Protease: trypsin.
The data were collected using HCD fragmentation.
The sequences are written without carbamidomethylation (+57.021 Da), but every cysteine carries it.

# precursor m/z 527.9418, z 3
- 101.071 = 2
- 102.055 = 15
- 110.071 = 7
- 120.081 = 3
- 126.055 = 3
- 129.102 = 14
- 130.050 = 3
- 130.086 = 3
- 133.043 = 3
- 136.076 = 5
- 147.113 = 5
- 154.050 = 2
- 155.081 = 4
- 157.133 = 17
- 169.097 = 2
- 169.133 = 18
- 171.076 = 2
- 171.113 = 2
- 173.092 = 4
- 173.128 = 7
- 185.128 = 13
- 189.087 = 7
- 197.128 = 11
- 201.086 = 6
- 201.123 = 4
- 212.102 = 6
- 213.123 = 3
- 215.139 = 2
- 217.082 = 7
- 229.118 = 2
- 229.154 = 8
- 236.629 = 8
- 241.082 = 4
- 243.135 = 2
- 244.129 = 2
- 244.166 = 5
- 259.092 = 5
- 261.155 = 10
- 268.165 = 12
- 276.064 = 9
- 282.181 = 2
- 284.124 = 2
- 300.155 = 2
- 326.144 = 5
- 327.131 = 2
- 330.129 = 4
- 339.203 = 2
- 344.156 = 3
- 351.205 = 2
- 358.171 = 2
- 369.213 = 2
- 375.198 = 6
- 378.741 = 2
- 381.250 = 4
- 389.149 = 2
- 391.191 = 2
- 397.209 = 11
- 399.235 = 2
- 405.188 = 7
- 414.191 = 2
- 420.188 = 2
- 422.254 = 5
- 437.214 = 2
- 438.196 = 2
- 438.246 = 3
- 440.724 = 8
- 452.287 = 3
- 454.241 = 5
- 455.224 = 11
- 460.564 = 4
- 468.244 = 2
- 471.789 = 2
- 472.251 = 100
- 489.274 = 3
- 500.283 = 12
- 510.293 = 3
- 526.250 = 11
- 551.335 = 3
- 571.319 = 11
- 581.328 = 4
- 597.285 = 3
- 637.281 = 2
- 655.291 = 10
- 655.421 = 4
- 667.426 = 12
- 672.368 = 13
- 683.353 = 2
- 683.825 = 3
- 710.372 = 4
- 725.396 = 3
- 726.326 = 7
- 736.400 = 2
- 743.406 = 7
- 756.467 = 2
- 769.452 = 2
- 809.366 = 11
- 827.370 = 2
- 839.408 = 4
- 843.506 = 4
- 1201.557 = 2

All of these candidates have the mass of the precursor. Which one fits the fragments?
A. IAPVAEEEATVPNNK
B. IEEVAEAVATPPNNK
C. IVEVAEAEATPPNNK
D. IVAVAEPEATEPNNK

A

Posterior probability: 0.99
Peak annotations: 472.251 [y4], 157.133 [a2], 102.055 [imm(E)], 129.102 [y1-H2O], 185.128 [b2], 672.368 [y6], 268.165 [APV internal], 397.209 [PVAE internal], 455.224 [y4-NH3], 571.319 [y5], 526.250 [PVAEE internal], 655.291 [PVAEEE internal], 261.155 [y2], 236.629 [y4(2+)], 743.406 [y7], 375.198 [y3], 326.144 [PNN internal], 147.113 [y1], 454.241 [y4-H2O], 581.328 [b6], 330.129 [AEE internal], 839.408 [b8], 710.372 [b7], 381.250 [b4], 130.086 [y1-NH3], 452.287 [b5], 725.396 [y7-H2O], 244.129 [y2-NH3], 339.203 [APVA internal], 282.181 [b3], 358.171 [y3-NH3], 369.213 [ATVP internal], 300.155 [VAE internal]